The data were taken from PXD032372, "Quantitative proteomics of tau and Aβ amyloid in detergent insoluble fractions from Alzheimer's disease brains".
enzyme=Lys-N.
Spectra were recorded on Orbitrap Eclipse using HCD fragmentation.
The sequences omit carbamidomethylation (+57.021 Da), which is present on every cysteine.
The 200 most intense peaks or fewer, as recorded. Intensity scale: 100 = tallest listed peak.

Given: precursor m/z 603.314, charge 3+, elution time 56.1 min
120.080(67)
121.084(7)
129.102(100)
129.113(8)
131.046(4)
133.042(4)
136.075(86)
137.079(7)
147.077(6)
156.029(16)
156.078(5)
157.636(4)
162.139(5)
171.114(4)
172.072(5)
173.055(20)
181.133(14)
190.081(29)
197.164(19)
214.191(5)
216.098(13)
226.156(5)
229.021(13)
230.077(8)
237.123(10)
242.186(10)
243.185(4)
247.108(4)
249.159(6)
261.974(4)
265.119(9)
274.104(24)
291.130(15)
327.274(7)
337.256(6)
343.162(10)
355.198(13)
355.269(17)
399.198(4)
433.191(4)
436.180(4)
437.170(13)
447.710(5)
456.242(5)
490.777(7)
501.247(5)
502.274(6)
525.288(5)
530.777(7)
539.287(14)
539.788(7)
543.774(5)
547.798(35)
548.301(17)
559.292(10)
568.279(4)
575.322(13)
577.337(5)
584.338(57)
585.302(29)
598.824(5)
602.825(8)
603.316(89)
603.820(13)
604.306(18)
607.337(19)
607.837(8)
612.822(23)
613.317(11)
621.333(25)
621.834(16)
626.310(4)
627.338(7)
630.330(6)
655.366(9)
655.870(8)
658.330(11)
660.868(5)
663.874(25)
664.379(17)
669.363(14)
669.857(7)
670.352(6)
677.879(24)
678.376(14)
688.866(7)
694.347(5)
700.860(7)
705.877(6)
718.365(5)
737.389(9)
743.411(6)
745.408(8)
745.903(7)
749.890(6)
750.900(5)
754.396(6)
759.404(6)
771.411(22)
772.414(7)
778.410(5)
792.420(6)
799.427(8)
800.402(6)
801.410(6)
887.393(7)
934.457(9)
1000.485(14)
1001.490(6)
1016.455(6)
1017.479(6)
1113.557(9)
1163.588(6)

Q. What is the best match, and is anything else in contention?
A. KIIGGDPKGNNFLYTNG [0.99]

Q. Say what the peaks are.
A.
imm F	120.080
imm F M+1	121.084
imm Y	136.075
imm Y M+1	137.079
IG internal	171.114
y2-H2O	172.072
y2-NH3	173.055
y2	190.081
a2	214.191
TN internal	216.098
b5-H2O++	226.156
GGD internal	230.077
YT-CO internal	237.123
b2	242.186
YT-H2O internal	247.108
YT internal	265.119
y3-NH3	274.104
y3	291.130
a3	327.274
b3-H2O	337.256
IGGD internal	343.162
b3	355.269
y4-H2O	436.180
y4-NH3	437.170
b10++	490.777
b11-NH3++	539.287
b11-NH3++ M+1	539.788
b11++	547.798
b11++ M+1	548.301
b6	584.338
parent+++	603.316
b12-NH3++	612.822
b12++	621.333
b12++ M+1	621.834
PKGNNF internal	658.330
b13-NH3++	669.363
b13++	677.879
b13++ M+1	678.376
b14++	759.404